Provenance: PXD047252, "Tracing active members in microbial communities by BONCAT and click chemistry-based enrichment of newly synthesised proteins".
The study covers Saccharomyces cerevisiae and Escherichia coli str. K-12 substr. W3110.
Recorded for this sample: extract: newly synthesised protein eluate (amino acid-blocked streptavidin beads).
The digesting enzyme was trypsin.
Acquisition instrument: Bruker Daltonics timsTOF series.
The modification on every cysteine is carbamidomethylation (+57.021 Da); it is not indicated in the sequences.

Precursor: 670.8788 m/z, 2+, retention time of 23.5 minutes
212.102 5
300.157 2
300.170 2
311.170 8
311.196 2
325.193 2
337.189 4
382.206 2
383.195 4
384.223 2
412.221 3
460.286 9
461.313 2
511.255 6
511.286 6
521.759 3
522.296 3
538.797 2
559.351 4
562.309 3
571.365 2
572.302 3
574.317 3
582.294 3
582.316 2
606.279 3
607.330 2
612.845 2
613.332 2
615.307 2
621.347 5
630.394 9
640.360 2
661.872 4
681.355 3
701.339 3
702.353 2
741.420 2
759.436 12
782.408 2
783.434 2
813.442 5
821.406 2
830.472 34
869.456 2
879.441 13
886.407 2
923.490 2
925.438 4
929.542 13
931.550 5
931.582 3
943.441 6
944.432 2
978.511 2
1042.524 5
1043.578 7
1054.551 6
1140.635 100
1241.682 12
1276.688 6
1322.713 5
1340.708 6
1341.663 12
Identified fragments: 460.286 y4, 559.351 y5 +V, 630.394 y6 +A, 759.436 y7 +E, 830.472 y8 +A, 929.542 y9 +V, 1043.578 y10 +N, 522.296 y10^2+, 1140.635 y11 +P, 1241.682 y12 +T, 621.347 y12^2+, 412.221 b4, 511.286 b5 +V, 782.408 b8 +AEA, 562.309 b11^2+ +VKN, 741.420 y7-H2O, 813.442 y8-NH3, 384.223 a4, 661.872 p-H2O^2+, 212.102 int PN, 300.157 int VAE, 311.170 int PNV, 382.206 int PNVA
Top candidate: VTPNVAEAVKNAK 0.99
Elemental formula: C58H101N17O19
Calculated monoisotopic mass: 1339.7460 Da
Matched intensity: 64%
Source protein: Large ribosomal subunit protein uL1 (rplA, P0A7L2)
Location: 145-157
Species: Escherichia coli
Precursor neutral mass: 1339.743 Da
Cleavage: one end was not made by the enzyme
Order not shown by the fragments: K10-N11, A12-K13